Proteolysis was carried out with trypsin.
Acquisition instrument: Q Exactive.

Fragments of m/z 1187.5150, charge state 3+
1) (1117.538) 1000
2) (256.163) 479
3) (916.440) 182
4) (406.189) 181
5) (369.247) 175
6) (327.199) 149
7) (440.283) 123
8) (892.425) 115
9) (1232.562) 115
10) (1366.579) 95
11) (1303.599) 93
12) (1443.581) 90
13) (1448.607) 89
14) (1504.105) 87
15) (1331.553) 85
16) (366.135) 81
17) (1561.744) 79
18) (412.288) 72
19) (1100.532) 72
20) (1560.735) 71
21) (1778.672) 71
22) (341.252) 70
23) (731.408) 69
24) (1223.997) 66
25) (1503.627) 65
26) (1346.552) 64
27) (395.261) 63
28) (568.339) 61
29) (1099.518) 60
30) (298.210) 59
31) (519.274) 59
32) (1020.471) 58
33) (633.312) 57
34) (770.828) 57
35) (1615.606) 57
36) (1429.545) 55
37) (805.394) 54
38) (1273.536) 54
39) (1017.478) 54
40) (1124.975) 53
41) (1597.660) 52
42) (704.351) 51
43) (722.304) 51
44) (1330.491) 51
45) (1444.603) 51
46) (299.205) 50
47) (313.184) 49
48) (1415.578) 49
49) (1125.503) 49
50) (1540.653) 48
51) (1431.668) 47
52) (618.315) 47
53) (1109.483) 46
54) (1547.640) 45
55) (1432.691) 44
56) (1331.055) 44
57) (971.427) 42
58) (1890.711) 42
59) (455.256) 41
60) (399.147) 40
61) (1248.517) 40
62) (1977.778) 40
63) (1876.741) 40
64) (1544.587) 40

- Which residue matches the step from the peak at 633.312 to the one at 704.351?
  A gap of 71.039 fits alanine (A), residue mass 71.037.

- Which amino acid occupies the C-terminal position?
  K, that is, lysine.

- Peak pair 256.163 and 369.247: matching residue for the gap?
  Subtraction gives 113.084, which matches the residue mass of leucine or isoleucine (L/I) (113.084).

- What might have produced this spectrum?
  AALLAQYADVT(ph)DEEDEADEKADPGASTANIGSDK - 0.99

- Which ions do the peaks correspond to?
  406.189: y4, 519.274: y5, 633.312: y6, 704.351: y7, 805.394: y8, 892.425: y9, 1117.538: y12, 1232.562: y13, 1303.599: y14, 1560.735: y16, 1124.975: y22 2+, 256.163: b3, 369.247: b4, 440.283: b5, 568.339: b6, 731.408: b7, 1099.518: y12-H2O, 1223.997: y24-H3PO4 2+, 1273.536: y25-H3PO4 2+, 1331.055: y26-H3PO4 2+, 1366.579: y27-H3PO4 2+, 1547.640: y30-H3PO4 2+, 1597.660: b31-H2O 2+, 341.252: a4, 412.288: a5, 298.210: internal-ALL, 313.184: internal-LAQ, 1331.553: y26-H3PO4 2+ isotope, 1561.744: y16 isotope

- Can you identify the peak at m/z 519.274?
  m/z 519.274 is assigned as y5, that is, the last 5 residues (IGSDK), charge 1+.

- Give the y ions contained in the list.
  y4, y5, y6, y7, y8, y9, y12, y13, y14, y16 and y22.

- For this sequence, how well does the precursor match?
  m/z (calc) = 1187.5194; error = -3.7 ppm.